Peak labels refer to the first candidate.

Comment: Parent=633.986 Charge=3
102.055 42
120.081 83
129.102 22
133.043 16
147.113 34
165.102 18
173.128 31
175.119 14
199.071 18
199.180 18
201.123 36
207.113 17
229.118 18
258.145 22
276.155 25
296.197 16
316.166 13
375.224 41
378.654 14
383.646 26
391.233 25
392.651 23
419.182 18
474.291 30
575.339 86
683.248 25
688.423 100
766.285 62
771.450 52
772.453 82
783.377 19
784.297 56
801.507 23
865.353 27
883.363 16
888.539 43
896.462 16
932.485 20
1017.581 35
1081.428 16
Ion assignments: y1 +K at 147.11; y2 +E at 276.16; y3 +V at 375.22; y4 +V at 474.29; y5 +T at 575.34; y6 +I at 688.42; y7 +L at 801.51; y8 +S at 888.54; y9 +E at 1017.58; b5 at 683.25; b6 +T at 784.30; b6++ at 392.65; b7 +V at 883.36; y1-H2O at 129.10; y2-H2O at 258.15; b6-H2O at 766.29; b6-H2O++ at 383.65; b7-H2O at 865.35; b9-H2O at 1081.43; int(TV-CO) at 173.13; int(TV) at 201.12; int(VE) at 229.12; Imm-E at 102.06
Candidate sequences:
  M[+15.9949]LC[+47.9847]RDTVESLITVVEK, highly likely
Molecular formula: C78H138N20O30S2
Matched intensity: 65%
Bond coverage: 11 of 15
Protein: Cis-aconitate decarboxylase (Acod1, P54987)
Species: Mus musculus
Neutral mass: 1898.936 Da
Residues whose order the peaks leave open: M1-D5

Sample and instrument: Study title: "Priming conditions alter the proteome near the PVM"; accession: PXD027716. Origin (species): Mus musculus. The sample: strain: T. gondii ME49 expressing GFP and luciferase; material: bone marrow-derived dendritic cells; treatment: Toxoplasma gondii infection; time: 2 h post-infection. Protease: trypsin. How were the spectra acquired? On Q Exactive HF, using HCD.